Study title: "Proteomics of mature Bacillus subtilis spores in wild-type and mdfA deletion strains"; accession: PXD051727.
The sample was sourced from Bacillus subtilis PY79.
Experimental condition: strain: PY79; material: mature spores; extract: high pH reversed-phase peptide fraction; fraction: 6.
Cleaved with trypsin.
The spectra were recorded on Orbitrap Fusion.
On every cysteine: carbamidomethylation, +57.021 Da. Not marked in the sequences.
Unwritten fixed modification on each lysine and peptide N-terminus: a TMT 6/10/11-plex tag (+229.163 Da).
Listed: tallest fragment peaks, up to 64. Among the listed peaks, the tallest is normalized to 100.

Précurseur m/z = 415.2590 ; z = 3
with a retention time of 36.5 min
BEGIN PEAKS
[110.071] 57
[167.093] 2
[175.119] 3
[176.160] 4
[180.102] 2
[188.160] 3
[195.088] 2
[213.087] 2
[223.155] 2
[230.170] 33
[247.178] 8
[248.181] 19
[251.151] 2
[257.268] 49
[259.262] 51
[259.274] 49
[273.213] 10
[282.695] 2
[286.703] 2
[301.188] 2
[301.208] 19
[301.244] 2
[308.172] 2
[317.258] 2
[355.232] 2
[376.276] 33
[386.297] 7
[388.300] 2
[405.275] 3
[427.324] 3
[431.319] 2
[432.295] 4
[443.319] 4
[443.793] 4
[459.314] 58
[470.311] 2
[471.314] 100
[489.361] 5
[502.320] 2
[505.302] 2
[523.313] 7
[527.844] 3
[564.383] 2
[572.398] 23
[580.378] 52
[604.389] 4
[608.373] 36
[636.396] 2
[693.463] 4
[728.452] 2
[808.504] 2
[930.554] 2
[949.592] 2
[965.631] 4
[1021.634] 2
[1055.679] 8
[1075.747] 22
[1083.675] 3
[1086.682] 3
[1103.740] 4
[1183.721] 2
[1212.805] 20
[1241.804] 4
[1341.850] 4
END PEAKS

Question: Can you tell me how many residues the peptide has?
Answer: Peptide length = 7 residues.

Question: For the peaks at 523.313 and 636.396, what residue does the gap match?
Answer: Measured gap 113.083 versus residue mass 113.084: a match to leucine or isoleucine (L/I).

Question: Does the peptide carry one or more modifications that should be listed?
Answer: Yes. Modification entry: oxidation on M6.

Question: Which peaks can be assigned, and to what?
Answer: 376.276 y(1) +K; 523.313 y(2) +M(ox); 636.396 y(3) +L; 301.208 b(1) +A; 471.314 b(3) +LG; 608.373 b(4) +H; 459.314 y(2)-CH4SO; 505.302 y(2)-H2O; 572.398 y(3)-CH4SO; 273.213 a(1); 386.297 a(2); 443.319 a(3); 580.378 a(4); 308.172 internal LGH; 110.071 immonium H; 230.170 tag ion

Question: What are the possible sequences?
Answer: ALGHLM(ox)K, very high, 98%

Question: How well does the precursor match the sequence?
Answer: We calculate m/z 415.2581, so the error is +2.2 ppm.